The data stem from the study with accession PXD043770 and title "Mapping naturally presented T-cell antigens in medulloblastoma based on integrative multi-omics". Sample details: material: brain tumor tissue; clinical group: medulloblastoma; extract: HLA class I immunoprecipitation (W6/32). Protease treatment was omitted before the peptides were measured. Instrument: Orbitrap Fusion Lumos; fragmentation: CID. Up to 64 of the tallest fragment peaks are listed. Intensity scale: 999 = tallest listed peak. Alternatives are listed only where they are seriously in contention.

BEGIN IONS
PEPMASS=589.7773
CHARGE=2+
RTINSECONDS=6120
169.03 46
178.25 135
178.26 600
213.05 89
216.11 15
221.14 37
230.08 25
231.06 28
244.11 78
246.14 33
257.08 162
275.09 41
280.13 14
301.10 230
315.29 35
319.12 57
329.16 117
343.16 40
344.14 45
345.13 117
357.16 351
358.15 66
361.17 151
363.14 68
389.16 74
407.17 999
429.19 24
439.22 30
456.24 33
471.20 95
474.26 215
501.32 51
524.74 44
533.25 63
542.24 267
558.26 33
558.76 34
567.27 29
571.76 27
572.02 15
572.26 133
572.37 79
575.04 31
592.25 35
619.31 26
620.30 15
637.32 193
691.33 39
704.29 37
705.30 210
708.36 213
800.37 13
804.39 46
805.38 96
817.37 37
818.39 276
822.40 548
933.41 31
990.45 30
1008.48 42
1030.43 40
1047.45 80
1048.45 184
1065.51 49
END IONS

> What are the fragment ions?
246.14 [y2] | 361.17 [y3] | 474.26 [y4] | 637.32 [y5] | 708.36 [y6] | 822.40 [y7] | 1008.48 [y8] | 1065.51 [y9] | 357.16 [b3] | 471.20 [b4] | 542.24 [b5] | 705.30 [b6] | 818.39 [b7] | 933.41 [b8] | 1047.45 [b9] | 343.16 [y3-H2O] | 344.14 [y3-NH3] | 456.24 [y4-H2O] | 619.31 [y5-H2O] | 620.30 [y5-NH3] | 691.33 [y6-NH3] | 804.39 [y7-H2O] | 805.38 [y7-NH3] | 800.37 [b7-H2O] | 1030.43 [b9-NH3] | 329.16 [a3] | 216.11 [int GW-CO] | 230.08 [int DN] | 244.11 [int GW] | 358.15 [int GWN] | 429.19 [int GWNA]

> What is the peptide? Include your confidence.
(ac)-AGWNAYIDNL - high

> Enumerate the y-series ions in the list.
y2, y3, y4, y5, y6, y7, y8 and y9.

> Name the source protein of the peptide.
Profilin-1 (PFN1, P07737), residues 2 to 11.